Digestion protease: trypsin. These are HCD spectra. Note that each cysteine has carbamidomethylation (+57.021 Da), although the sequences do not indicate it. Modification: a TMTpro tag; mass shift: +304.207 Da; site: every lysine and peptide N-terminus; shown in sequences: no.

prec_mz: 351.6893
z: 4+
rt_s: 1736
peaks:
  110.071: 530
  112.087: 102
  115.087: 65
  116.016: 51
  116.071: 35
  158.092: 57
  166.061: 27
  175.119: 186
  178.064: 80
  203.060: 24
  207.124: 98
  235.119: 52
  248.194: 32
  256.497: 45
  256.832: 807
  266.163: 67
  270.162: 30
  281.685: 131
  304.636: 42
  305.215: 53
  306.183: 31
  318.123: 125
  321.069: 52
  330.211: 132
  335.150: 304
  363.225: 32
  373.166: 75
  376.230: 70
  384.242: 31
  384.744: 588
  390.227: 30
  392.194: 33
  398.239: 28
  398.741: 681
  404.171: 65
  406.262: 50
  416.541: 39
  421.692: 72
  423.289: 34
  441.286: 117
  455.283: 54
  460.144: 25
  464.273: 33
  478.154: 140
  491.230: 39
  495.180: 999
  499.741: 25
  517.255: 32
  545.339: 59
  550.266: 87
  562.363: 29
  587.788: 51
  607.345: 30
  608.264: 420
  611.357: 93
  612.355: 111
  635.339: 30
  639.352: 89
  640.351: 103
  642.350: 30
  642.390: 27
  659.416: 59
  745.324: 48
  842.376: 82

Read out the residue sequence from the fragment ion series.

With m/z 351.6893 and charge 4+, the precursor has a neutral mass of 1402.728 Da.

y series, C-terminal residue first, counted from water plus a proton (19.018):
y1 175.119: +156.101 = R
y2 335.150: +160.031 = C(+57.02)
y3 495.180: +160.030 = C(+57.02)
y4 608.264: +113.084 = L/I
y5 745.324: +137.060 = H
y6 842.376: +97.052 = P
What is left from the last y ion to MH+: 561.36 = a gap consistent with R + T, after taking off the terminal +304.21

b ladder, starting at 1.007 for a proton, read from the N-terminus:
b1 406.262: +405.255 = T with the terminal +304.21
b2 562.363: +156.101 = R
b3 659.416: +97.053 = P

The peptide comes out as TRPHLCCR, calculated mass 1402.725 Da. These steps cannot tell L from I.

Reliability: 99%
Assignments: 110.071 [Imm-H], 112.087 [Imm-R-NH3], 158.092 [y1-NH3], 175.119 [y1], 207.124 [internal PH-CO], 235.119 [internal PH], 266.163 [b4^3], 281.685 [b2^2], 304.636 [y4^2], 305.215 [cleaved tag], 318.123 [y2-NH3], 321.069 [internal CC], 330.211 [b3^2], 335.150 [y2], 373.166 [y5^2], 390.227 [b4-NH3^2], 398.741 [b4^2], 406.262 [b1], 421.692 [y6^2], 455.283 [b5^2], 478.154 [y3-NH3], 491.230 [y7-NH3^2], 495.180 [y3], 499.741 [y7^2], 545.339 [b2-NH3], 562.363 [b2], 608.264 [y4], 642.390 [b3-NH3], 659.416 [b3], 745.324 [y5], 842.376 [y6]